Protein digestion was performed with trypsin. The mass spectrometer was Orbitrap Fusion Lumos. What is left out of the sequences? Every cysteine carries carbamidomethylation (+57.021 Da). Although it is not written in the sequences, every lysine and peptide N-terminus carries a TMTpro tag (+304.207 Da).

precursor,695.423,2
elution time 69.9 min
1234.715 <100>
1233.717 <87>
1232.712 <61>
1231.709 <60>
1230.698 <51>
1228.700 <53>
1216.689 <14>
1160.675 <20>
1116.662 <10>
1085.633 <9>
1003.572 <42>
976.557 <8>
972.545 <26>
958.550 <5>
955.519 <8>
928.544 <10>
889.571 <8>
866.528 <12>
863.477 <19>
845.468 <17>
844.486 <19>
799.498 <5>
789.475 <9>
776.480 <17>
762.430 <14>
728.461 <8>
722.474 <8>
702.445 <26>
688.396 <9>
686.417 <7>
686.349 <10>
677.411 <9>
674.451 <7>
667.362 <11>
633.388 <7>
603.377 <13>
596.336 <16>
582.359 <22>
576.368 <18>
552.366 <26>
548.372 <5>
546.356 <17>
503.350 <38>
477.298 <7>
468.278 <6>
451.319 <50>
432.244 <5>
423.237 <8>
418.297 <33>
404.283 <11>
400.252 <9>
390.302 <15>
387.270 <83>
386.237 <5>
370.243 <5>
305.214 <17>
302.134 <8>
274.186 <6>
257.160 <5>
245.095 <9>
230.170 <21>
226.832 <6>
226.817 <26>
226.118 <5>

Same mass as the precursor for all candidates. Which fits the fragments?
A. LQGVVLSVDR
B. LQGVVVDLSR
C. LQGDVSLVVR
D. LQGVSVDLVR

Answer: D (LQGVSVDLVR).

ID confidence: 0.99
Matched peaks:
257.160 y2-NH3
274.186 y2
302.134 internal SVD
305.214 cleaved tag
370.243 y3-NH3
387.270 y3
390.302 a1
418.297 b1
546.356 b2
603.377 b3
674.451 a4
686.417 prec-H2O++
688.396 y6
702.445 b4
789.475 b5
844.486 y8
955.519 y9-NH3
972.545 y9
1003.572 b7
1116.662 b8